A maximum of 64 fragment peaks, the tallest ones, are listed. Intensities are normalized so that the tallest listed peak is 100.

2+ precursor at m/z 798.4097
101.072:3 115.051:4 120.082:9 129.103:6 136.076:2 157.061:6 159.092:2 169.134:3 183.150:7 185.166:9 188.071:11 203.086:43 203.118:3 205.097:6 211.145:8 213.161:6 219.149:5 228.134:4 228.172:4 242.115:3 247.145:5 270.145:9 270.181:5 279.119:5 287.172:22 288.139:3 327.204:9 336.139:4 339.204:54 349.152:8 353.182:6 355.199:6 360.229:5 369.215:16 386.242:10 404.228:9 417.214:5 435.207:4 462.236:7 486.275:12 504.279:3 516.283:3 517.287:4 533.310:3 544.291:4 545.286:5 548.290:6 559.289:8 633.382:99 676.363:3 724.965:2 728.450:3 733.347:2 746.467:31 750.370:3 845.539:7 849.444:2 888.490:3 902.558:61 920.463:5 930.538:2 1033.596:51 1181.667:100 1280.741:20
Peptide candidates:
1. LYTANIPTYPSGLW, 50%
Neutral mass: 1594.805 Da
Marked peaks:
  136.076 imm Y
  159.092 imm W
  205.097 y1
  462.236 y4
  559.289 y5
  676.363 b6

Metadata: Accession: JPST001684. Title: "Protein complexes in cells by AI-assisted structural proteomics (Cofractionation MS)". The sample was sourced from Bacillus subtilis subsp. subtilis str. 168. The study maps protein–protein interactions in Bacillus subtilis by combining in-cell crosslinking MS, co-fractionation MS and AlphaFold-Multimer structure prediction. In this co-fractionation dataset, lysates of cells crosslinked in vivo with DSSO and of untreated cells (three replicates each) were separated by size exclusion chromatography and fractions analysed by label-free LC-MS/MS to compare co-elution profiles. Experimental condition: strain: 168. Digested with trypsin. These spectra were measured on Q Exactive.